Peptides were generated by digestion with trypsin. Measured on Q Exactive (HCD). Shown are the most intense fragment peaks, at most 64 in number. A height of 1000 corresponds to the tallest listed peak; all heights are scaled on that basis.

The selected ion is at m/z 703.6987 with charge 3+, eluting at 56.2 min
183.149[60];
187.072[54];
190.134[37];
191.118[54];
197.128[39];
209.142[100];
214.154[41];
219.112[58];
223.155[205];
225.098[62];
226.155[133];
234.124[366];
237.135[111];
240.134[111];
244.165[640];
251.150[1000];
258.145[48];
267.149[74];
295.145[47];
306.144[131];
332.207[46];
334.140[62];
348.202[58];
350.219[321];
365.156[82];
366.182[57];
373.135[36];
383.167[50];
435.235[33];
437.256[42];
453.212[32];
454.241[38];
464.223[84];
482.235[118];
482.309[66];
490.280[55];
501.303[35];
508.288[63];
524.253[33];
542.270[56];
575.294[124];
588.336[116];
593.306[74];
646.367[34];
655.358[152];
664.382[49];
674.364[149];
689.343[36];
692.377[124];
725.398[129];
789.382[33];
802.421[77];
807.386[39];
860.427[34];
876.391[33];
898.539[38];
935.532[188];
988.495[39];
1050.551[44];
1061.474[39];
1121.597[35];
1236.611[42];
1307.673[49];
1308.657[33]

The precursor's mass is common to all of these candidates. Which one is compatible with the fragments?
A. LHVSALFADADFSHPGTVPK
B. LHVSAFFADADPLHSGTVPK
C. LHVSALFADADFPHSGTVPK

Candidate B. The number of matched b and y ions is 6 for A, 16 for B and 8 for C.

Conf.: 99%
Explained peaks: {"internal AD": 187.072, "internal AF-CO": 191.118, "internal VP": 197.128, "internal HV-CO": 209.142, "internal AF": 219.112, "a2": 223.155, "internal HS": 225.098, "y2-H2O": 226.155, "internal HV": 237.135, "internal VSA-H2O": 240.134, "y2": 244.165, "b2": 251.150, "internal VSA": 258.145, "internal FF-CO": 267.149, "internal FF": 295.145, "internal SAF": 306.144, "b3-H2O": 332.207, "internal FAD": 334.140, "internal PLH": 348.202, "b3": 350.219, "internal AFF": 366.182, "internal ADAD": 373.135, "internal HSGT": 383.167, "internal PLHS": 435.235, "b4": 437.256, "internal SAFF": 453.212, "b5-H2O": 490.280, "y5": 501.303, "b5": 508.288, "y6": 588.336, "internal PLHSGT": 593.306, "b6": 655.358, "y7": 725.398, "b7": 802.421, "y9": 935.532, "b9": 988.495, "y10": 1050.551, "y11": 1121.597, "y12": 1236.611, "y13": 1307.673}